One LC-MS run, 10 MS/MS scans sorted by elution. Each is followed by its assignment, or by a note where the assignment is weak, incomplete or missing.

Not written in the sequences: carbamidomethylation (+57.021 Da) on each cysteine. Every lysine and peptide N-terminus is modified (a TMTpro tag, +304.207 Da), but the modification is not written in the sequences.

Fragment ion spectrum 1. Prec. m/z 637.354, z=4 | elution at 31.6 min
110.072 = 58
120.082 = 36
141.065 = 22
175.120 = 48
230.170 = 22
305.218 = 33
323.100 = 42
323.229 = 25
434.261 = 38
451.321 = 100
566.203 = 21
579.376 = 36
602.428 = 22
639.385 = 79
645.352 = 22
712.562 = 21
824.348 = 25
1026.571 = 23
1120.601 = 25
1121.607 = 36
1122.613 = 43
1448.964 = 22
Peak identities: none
Rank 1: no peptide assigned

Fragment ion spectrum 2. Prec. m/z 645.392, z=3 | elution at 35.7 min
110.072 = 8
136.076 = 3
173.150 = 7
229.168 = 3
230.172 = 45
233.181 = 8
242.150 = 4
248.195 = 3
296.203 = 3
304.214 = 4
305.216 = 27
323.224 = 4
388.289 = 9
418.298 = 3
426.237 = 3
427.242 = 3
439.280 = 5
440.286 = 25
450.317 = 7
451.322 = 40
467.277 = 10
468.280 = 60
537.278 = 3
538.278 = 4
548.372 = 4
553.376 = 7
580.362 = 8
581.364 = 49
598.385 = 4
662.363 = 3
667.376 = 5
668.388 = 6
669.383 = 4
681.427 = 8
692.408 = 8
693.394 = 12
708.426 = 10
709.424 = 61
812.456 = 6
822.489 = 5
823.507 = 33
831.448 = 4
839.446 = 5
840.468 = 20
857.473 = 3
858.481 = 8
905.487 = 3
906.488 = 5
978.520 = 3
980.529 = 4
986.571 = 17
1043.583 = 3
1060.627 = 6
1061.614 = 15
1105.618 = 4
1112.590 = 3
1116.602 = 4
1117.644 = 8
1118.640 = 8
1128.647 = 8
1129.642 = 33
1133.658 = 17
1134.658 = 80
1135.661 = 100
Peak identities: none
Rank 1: no confident match

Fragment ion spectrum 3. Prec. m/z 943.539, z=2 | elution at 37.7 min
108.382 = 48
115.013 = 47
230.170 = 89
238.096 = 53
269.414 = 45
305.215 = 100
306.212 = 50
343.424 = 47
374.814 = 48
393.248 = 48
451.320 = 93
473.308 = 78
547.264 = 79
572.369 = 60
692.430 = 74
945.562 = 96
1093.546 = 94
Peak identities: none
Rank 1: no confident match

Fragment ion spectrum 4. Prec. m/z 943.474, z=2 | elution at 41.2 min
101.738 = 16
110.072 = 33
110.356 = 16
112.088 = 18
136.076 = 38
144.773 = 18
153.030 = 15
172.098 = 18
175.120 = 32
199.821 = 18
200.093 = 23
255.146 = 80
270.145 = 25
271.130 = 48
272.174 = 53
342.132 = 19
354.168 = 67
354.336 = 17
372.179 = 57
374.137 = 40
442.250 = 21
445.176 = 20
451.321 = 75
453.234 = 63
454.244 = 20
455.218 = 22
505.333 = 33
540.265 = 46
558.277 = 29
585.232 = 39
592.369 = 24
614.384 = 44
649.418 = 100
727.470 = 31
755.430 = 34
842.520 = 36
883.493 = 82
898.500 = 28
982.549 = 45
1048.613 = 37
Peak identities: none
Rank 1: not identified

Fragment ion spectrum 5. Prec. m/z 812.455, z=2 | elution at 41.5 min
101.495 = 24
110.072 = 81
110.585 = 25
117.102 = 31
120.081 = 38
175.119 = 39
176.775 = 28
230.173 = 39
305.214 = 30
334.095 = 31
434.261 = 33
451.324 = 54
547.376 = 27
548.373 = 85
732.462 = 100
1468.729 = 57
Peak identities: none
Rank 1: none found

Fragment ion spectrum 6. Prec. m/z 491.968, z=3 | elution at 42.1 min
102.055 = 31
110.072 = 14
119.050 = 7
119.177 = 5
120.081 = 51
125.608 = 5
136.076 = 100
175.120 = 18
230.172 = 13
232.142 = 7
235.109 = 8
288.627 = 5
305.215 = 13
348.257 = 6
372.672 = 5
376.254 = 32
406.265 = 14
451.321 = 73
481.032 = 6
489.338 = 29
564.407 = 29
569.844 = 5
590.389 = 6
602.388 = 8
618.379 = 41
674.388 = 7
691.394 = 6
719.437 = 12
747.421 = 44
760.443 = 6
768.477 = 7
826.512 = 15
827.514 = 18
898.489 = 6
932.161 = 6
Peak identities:
* 102.06 = immonium E
* 136.08 = immonium Y
* 305.22 = whole tag
* 348.26 = a1
* 376.25 = b1
* 451.32 = y1
* 489.34 = b2
* 564.41 = y2
* 590.39 = a3
* 618.38 = b3
* 747.42 = b4
Rank 1: AIEEYLK (strong)
Explained intensity: 62%; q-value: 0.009

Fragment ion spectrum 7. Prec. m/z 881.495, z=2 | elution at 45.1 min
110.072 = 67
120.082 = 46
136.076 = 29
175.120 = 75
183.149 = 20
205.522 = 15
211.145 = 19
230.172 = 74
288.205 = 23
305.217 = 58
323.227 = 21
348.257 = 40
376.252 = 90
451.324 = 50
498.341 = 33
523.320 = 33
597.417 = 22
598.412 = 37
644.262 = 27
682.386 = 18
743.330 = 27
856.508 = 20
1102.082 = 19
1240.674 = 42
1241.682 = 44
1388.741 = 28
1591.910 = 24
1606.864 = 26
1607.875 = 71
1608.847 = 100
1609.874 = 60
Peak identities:
* 120.08 = immonium F
* 175.12 = y1
* 288.21 = y2
* 305.22 = whole tag
* 348.26 = a1
* 376.25 = b1
* 498.34 = y4
* 523.32 = b2
* 597.42 = y5
Rank 1: AFPGTEEEVPILR (strong)
Explained intensity: 33%; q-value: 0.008

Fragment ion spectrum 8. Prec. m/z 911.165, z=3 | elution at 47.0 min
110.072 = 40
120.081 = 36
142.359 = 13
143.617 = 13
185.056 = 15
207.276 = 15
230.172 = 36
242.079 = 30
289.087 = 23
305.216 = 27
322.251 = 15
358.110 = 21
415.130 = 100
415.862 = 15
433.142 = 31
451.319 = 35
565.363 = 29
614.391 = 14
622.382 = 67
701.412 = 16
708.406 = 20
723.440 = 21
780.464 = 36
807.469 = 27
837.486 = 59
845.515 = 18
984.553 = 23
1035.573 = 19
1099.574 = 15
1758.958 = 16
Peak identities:
* 110.07 = immonium H
* 120.08 = immonium F
* 305.22 = whole tag
* 451.32 = y1
* 614.39 = y2
* 701.41 = y3
* 708.41 = b3
* 807.47 = b4
* 1035.57 = b6
Rank 1: QFQVIDNQNHLFELSYK (strong)
Explained intensity: 28%; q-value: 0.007

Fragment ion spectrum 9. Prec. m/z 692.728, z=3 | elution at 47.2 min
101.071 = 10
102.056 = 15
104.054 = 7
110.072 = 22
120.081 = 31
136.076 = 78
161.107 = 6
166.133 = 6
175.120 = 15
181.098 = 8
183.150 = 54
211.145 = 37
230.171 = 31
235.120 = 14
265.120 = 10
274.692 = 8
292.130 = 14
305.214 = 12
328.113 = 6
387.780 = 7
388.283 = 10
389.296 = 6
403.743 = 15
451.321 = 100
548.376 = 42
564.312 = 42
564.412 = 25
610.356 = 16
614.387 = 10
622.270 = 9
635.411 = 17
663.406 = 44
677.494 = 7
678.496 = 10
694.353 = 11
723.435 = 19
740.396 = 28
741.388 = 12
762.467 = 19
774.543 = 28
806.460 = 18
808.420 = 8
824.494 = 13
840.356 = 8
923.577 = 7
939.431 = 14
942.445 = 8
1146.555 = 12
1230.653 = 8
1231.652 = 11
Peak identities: none
Rank 1: no peptide assigned

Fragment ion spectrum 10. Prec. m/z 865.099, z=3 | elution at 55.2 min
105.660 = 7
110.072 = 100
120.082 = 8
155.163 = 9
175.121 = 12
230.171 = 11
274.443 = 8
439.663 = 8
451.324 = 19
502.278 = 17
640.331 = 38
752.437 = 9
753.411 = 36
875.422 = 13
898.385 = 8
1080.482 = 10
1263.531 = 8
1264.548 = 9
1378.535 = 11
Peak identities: none
Rank 1: unidentified

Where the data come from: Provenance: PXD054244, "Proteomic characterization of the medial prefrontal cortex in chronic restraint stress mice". The sample under study is from Mus musculus. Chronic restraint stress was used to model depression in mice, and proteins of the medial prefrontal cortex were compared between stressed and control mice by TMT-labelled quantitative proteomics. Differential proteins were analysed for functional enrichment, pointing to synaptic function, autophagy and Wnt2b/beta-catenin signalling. Experimental condition: material: medial prefrontal cortex. Proteins were subjected to digestion with trypsin. Which instrument? Orbitrap Fusion Lumos.